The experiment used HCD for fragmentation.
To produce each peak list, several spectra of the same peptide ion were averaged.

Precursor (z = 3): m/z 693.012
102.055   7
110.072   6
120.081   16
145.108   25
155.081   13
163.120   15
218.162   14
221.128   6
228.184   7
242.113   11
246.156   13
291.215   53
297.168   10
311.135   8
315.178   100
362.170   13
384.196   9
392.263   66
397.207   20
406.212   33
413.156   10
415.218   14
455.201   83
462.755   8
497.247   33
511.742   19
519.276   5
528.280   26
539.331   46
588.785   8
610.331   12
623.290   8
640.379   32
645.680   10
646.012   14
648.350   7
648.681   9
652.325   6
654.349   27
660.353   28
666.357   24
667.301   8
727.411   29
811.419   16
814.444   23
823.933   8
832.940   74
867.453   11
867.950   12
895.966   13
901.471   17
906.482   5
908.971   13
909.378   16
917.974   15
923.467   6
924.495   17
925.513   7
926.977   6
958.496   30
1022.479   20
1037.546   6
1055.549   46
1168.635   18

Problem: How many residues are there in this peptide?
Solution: 17 residues long.

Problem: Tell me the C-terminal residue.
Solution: Lysine (K)

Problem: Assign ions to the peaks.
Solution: y1 +K(itraq4) (291.215) | y2 +T (392.263) | y3 +F (539.331) | y4 +T (640.379) | y5 +S (727.411) | y6 +S (814.444) | y7 +S (901.471) | y8 +G (958.496) | y9 +P (1055.549) | y9++ (528.280) | y10 +L (1168.635) | y15++ (832.940) | b1 +(itraq4)-T (246.156) | b2 +S(ph) (413.156) | b5++ +PGR (362.170) | b7++ +AD (455.201) | b8 +L (1022.479) | b8++ (511.742) | b10++ +PG (588.785) | y9-H2O (1037.546) | y9-H2O++ (519.276) | y15-H2O++ (823.933) | y16-H3PO4++ (867.453) | b2-H3PO4 (315.178) | b7-H3PO4 (811.419) | b7-H3PO4++ (406.212) | b8-H3PO4 (924.495) | b8-H3PO4++ (462.755) | b11-H2O++ (623.290) | b12-NH3++ (667.301) | a1 (218.162) | parent-H3PO4+++ (660.353) | internal-PG (155.081) | internal-PGS (242.113) | internal-ADLP (397.207) | internal-PGRAD (497.247) | internal-PGRADL (610.331) | imm F (120.081) | cleaved tag (145.108) | y16-H3PO4++ isotope (867.950) | b8-H3PO4 isotope (925.513)

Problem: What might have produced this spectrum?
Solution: (itraq4)-TS(ph)PGRADLPGSSSTFTK(itraq4)
Confidence in the match: confident

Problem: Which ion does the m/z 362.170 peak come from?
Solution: m/z 362.170 represents b5++, namely the first 5 residues (TSPGR), charge 2+.

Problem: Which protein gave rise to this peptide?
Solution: Sorbin and SH3 domain-containing protein 2 (Sorbs2, Q3UTJ2), residues 357 to 373.

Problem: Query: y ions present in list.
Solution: y1, y2, y3, y4, y5, y6, y7, y8, y9, y10 and y15.

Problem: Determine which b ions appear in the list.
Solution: b1, b2, b5, b7, b8 and b10.